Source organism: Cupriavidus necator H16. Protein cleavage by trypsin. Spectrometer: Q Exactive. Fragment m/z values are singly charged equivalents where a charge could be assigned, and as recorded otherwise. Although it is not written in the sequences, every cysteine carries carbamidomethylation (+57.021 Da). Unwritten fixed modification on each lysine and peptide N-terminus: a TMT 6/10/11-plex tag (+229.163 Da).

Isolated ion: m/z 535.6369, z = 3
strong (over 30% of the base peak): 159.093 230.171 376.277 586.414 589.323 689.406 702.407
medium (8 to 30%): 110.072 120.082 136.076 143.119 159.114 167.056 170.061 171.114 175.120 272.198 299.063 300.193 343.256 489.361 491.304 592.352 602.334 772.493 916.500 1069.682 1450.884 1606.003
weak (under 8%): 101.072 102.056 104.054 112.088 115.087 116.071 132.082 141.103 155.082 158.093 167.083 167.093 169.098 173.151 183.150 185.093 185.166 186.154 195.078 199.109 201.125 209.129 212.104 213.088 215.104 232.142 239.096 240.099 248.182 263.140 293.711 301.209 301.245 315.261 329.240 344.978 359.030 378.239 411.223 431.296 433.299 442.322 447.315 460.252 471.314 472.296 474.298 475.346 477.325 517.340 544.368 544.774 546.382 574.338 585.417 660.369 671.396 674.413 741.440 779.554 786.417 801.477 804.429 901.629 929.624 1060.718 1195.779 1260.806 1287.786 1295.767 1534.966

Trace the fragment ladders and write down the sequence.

With a charge of 3+, the precursor at m/z 535.6369 amounts to 1603.889 Da as a neutral molecule.

The y-ion series, read from the C-terminus, with a start of 19.018 (water plus a proton):
y1 376.277: +357.259 = K(+229.16)
y2 491.304: +115.027 = D
y3 592.352: +101.048 = T
y4 689.406: +97.054 = P
y5 804.429: +115.023 = D
Subtracting the last y ion from MH+: 800.47 = an open gap

Reading the b ions from the N-terminus, with a proton (1.007) as the start:
b1 343.256: +342.249 = L/I with the terminal +229.16
b2 474.298: +131.042 = M
b3 589.323: +115.025 = D
b4 702.407: +113.084 = L/I
b5 801.477: +99.070 = V
b6 916.500: +115.023 = D

The spectrum matches LMDIVDPTDK, whose calculated mass is 1603.890 Da. The ladders do not distinguish L from I.

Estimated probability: 0.99
Assignments:
m/z 376.277: y1
m/z 491.304: y2
m/z 592.352: y3
m/z 689.406: y4
m/z 804.429: y5
m/z 343.256: b1
m/z 474.298: b2
m/z 589.323: b3
m/z 702.407: b4
m/z 801.477: b5
m/z 916.500: b6
m/z 574.338: y3-H2O
m/z 671.396: y4-H2O
m/z 786.417: y5-H2O
m/z 315.261: a1
m/z 674.413: a4
m/z 104.054: imm M
m/z 230.171: whole tag